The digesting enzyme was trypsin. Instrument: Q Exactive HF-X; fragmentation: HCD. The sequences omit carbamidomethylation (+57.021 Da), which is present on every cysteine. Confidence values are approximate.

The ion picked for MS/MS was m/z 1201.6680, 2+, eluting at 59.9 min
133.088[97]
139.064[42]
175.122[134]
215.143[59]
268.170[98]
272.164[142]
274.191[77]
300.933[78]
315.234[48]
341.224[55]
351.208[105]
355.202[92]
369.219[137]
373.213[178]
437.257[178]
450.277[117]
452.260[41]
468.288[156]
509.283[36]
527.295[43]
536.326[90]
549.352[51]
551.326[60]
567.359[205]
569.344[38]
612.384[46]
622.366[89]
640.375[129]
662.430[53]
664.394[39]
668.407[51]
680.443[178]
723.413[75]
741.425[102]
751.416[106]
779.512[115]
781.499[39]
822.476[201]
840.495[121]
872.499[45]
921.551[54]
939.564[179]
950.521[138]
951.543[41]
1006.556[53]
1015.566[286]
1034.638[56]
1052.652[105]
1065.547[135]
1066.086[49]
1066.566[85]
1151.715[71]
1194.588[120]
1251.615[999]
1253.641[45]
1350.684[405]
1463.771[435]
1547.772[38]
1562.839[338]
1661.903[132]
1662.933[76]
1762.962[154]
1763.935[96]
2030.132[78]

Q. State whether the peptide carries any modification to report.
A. Modifications to report: none.

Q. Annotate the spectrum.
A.
y1: 175.122
int. IT: 215.143
int. PGL: 268.170
b3: 272.164
y2: 274.191
b4-H2O: 355.202
int. GITP: 369.219
b4: 373.213
y3: 437.257
b5-H2O: 452.260
int. PGLTV: 468.288
b6-H2O: 509.283
b6: 527.295
y4: 536.326
int. PGLTVV: 567.359
a7: 612.384
b7-H2O: 622.366
b7: 640.375
b8-H2O: 723.413
b8: 741.425
y6: 751.416
b9-H2O: 822.476
b9: 840.495
b10-H2O: 921.551
b10: 939.564
y8: 950.521
y19-H2O 2+: 1006.556
y19 2+: 1015.566
b11-H2O: 1034.638
b11: 1052.652
y9: 1065.547
y20 2+: 1066.086
b12: 1151.715
y10: 1194.588
y11: 1251.615
y12: 1350.684
y13: 1463.771
y14: 1562.839
y15: 1661.903
y16: 1762.962
y19: 2030.132

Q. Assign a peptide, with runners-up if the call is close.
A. TGITPGLTVVLVGEDQASQVYVR
Confidence: very high
Runners-up: -

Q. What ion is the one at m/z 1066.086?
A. The annotation at m/z 1066.086 is y20 2+, which stands for the last 20 residues (TPGLTVVLVGEDQASQVYVR), charge 2+.

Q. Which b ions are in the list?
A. b3, b4, b6, b7, b8, b9, b10, b11 and b12.

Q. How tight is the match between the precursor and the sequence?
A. The error is +15.0 ppm, given a calculated m/z of 1201.6499.